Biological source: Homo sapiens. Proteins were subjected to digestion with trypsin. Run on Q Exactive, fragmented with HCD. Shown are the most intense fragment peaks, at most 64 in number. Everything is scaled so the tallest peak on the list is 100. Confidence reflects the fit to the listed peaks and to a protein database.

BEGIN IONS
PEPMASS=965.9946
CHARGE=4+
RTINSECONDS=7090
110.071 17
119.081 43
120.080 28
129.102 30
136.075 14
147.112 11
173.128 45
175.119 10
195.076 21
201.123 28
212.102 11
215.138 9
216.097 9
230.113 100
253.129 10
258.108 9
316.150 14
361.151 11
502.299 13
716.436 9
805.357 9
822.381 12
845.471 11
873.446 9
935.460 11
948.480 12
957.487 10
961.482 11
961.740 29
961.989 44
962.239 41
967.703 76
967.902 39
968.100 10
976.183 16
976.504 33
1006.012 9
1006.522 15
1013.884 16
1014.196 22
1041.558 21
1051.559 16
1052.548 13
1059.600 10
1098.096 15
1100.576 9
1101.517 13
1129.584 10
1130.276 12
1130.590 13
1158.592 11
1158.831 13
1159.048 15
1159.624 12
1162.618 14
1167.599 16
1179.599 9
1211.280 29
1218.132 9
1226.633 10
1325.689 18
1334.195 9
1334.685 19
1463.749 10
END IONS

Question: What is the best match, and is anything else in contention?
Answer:
1) TQMNSFLLSTASQQEIATLDN[+0.9840]KIHETIETINQLK | very likely

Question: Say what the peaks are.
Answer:
| m/z | ion |
|---|---|
| 147.11 | y1 +K |
| 502.30 | y4 +NQL |
| 716.44 | y6 +TI |
| 845.47 | y7 +E |
| 1059.60 | y9 +TI |
| 1325.69 | y11 +HE |
| 1041.56 | y18^2+ |
| 1098.10 | y19^2+ +I |
| 1162.62 | y20^2+ +E |
| 1226.63 | y21^2+ +Q |
| 1334.20 | y23^2+ +SQ |
| 1463.75 | y26^2+ +STA |
| 976.18 | y26^3+ |
| 1013.88 | y27^3+ +L |
| 1051.56 | y28^3+ +L |
| 1100.58 | y29^3+ +F |
| 1129.58 | y30^3+ +S |
| 1167.60 | y31^3+ +N |
| 1211.28 | y32^3+ +M |
| 230.11 | b2 +TQ |
| 361.15 | b3 +M |
| 822.38 | b7 |
| 935.46 | b8 +L |
| 1158.59 | b31^3+ |
| 129.10 | y1-H2O |
| 1218.13 | y21-NH3^2+ |
| 212.10 | b2-H2O |
| 805.36 | b7-NH3 |
| 961.48 | p-H2O^4+ |
| 961.74 | p-NH3^4+ |
| 173.13 | internal-LS-CO |
| 201.12 | internal-LS |
| 215.14 | internal-TL |
| 216.10 | internal-SQ |
| 258.11 | internal-QE |
| 110.07 | immonium H |
| 120.08 | immonium F |
| 961.99 | p-NH3^4+ iso1 |
| 962.24 | p-NH3^4+ iso2 |

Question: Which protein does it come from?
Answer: SWI/SNF-related matrix-associated actin-dependent regulator of chromatin subfamily D member 1 (SMARCD1, Q96GM5), residues 402 to 435.

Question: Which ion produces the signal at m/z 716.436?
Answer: Identity of m/z 716.436: y6 - the last 6 residues (TINQLK), charge 1+.

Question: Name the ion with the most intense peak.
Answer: The signal at m/z 230.113 corresponds to b2, namely the first 2 residues (TQ), charge 1+.

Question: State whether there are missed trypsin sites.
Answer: Yes: after K22 (1 in all).